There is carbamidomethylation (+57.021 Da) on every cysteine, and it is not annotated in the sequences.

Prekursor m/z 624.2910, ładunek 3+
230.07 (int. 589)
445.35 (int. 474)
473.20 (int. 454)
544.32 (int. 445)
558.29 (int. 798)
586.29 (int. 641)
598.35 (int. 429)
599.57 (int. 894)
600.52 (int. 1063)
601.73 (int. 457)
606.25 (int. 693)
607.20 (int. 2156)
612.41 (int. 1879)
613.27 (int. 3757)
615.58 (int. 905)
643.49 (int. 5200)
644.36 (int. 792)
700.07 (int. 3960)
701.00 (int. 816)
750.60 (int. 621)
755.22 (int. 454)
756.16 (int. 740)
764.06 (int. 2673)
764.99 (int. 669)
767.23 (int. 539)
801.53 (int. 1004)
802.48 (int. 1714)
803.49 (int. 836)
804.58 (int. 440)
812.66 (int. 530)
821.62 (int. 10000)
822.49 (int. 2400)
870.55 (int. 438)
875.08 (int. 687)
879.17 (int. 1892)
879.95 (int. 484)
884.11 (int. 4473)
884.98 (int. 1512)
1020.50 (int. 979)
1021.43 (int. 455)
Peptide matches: {"NDDQLSYEGFASLFHK": 0.90}
Modified residues: none
Elemental formula: C84H119N21O28
Backbone bonds with an ion: 7 of 15
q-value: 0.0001
Precursor neutral mass: 1869.851 Da
What each peak is: 544.32 -> y4 | 599.57 -> y10(2+) | 643.49 -> y11(2+) | 700.07 -> y12(2+) | 764.06 -> y13(2+) | 821.62 -> y14(2+) | 879.17 -> y15(2+) | 230.07 -> b2 | 473.20 -> b4 | 586.29 -> b5 | 613.27 -> y5-H2O | 558.29 -> a5

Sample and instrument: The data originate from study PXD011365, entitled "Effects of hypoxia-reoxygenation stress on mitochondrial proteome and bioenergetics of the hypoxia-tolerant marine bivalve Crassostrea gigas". Derived from Magallana gigas. Cleavage enzyme: trypsin. Fragments were measured at unit resolution, so match them within 0.5 m/z.